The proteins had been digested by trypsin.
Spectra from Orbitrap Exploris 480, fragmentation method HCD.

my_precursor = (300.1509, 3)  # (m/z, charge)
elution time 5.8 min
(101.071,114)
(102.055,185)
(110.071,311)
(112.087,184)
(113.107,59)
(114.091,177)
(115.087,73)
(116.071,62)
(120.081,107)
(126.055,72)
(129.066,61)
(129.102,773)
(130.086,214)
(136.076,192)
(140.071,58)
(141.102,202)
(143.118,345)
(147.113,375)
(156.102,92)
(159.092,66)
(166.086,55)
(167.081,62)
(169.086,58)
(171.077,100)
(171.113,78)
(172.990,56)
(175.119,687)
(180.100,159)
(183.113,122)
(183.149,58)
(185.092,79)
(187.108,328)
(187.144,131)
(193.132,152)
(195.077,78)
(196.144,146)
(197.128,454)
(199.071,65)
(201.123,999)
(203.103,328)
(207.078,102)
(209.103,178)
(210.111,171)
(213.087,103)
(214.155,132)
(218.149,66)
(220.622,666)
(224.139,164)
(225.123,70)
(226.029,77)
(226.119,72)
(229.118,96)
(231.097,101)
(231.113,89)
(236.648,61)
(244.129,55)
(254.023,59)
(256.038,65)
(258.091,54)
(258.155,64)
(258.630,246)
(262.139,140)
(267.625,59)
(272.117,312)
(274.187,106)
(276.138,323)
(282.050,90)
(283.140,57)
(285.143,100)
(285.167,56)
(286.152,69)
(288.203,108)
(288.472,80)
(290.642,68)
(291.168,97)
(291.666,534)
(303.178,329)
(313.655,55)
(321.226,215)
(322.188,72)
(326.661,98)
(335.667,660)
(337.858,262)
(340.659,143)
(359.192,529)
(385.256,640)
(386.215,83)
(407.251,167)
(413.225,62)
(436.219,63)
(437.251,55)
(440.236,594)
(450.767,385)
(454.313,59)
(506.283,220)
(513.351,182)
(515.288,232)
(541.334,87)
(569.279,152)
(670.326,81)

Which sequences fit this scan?
DLTEHQR
ID confidence: near certain, 99%
Competing matches: none

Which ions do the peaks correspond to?
y1 175.12
y2 303.18
y3 440.24
y3++ 220.62
y4 569.28
y4++ 285.14
y5 670.33
y5++ 335.67
b2 229.12
y2-H2O 285.17
y2-NH3 286.15
y4-H2O++ 276.14
y5-H2O++ 326.66
a2 201.12
immonium Q 101.07
immonium E 102.06
immonium H 110.07
immonium R-NH3 112.09

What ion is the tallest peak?
For m/z 201.123, the assignment is a2: the first 2 residues (DL), charge 1+, minus CO.

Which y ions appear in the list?
y1, y2, y3, y4 and y5.